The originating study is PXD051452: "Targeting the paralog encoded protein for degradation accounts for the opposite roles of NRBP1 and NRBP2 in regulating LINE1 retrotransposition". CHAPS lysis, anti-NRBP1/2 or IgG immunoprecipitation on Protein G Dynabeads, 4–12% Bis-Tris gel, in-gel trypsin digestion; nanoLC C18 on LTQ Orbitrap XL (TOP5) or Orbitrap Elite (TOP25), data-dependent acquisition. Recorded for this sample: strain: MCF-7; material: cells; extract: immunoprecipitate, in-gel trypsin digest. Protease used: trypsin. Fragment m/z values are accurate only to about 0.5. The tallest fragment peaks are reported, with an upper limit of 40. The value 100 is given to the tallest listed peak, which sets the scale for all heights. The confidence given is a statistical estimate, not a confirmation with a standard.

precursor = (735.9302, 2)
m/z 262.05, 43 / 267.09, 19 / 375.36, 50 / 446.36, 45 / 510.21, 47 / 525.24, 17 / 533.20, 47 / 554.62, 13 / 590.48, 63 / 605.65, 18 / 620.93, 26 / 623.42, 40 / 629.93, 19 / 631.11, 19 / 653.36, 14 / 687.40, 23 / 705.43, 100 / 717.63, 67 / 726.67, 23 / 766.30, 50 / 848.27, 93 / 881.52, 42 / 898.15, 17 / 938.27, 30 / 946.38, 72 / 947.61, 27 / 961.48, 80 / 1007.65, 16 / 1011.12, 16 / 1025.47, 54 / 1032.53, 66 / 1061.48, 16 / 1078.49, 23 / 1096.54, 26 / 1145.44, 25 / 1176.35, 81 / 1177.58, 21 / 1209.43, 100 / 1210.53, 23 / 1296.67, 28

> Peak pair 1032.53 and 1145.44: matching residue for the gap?
The gap equals 112.91 and corresponds to leucine or isoleucine (L/I), which has a residue mass of 113.08.

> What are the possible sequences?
{"LVLLALE[Methyl]DGSALSR": 0.90}

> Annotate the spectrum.
y2	262.05
y3	375.36
y4	446.36
b5	510.21
y5	533.20
y6	590.48
y12-H2O(2+)	620.93
b6	623.42
y12(2+)	629.93
y7-H2O	687.40
y7	705.43
precursor-H2O(2+)	726.67
b7	766.30
y8	848.27
b8	881.52
b9	938.27
y9	961.48
b10-H2O	1007.65
b10	1025.47
y10	1032.53
b11-H2O	1078.49
b11	1096.54
y11	1145.44
b12	1209.43
b12 iso1	1210.53
b13	1296.67